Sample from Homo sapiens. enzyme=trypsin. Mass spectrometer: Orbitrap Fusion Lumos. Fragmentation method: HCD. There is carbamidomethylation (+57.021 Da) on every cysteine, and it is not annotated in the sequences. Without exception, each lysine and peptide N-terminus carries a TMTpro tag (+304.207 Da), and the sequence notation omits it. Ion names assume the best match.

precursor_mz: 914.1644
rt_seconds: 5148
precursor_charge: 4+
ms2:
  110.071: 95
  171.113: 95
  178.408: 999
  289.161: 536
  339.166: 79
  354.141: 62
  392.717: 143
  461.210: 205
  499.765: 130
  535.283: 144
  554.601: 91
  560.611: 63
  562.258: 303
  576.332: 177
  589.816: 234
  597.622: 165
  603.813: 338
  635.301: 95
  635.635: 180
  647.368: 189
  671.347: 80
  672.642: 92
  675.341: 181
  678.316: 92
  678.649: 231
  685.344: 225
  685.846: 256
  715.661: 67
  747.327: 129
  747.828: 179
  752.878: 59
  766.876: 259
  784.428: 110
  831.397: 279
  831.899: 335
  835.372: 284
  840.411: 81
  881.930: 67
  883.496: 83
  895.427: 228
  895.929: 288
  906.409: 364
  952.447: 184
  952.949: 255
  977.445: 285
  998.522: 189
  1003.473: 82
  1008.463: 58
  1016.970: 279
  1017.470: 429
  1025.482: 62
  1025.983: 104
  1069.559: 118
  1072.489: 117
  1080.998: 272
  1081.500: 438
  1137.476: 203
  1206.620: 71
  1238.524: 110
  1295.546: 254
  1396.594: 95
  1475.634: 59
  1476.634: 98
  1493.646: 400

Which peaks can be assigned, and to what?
{"110.07": "immonium H", "289.16": "y2", "392.72": "b5²⁺", "461.21": "y4", "499.77": "b7²⁺", "535.28": "b8²⁺", "554.60": "b12³⁺", "562.26": "y5", "576.33": "b3", "603.81": "b9²⁺", "635.30": "b14³⁺", "635.64": "b14³⁺ iso1", "647.37": "b4", "675.34": "y6", "678.32": "b15³⁺", "685.34": "b10²⁺", "685.85": "b10²⁺ iso1", "747.33": "y14²⁺", "747.83": "y14²⁺ iso1", "766.88": "b11²⁺", "784.43": "b5", "831.40": "b12²⁺", "831.90": "b12²⁺ iso1", "835.37": "y7", "883.50": "b6", "895.43": "b13²⁺", "895.93": "b13²⁺ iso1", "906.41": "y8", "952.45": "b14²⁺", "952.95": "b14²⁺ iso1", "977.45": "y9", "998.52": "b7", "1008.46": "b15-NH3²⁺", "1016.97": "b15²⁺", "1017.47": "b15²⁺ iso1", "1069.56": "b8", "1072.49": "b16-NH3²⁺", "1081.00": "b16²⁺", "1081.50": "b16²⁺ iso1", "1137.48": "y10", "1206.62": "b9", "1238.52": "y11", "1295.55": "y12", "1396.59": "y13", "1475.63": "y14-H2O", "1476.63": "y14-H2O iso1", "1493.65": "y14"}

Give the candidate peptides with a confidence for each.
AAEAHVDAHYYEQNEQPTGTCAACITGDNR, probability 99%

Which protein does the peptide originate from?
Adenosine kinase (ADK, P55263), residues 120 to 149.

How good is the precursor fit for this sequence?
Since the calculated m/z is 914.1631, the error works out to +1.5 ppm.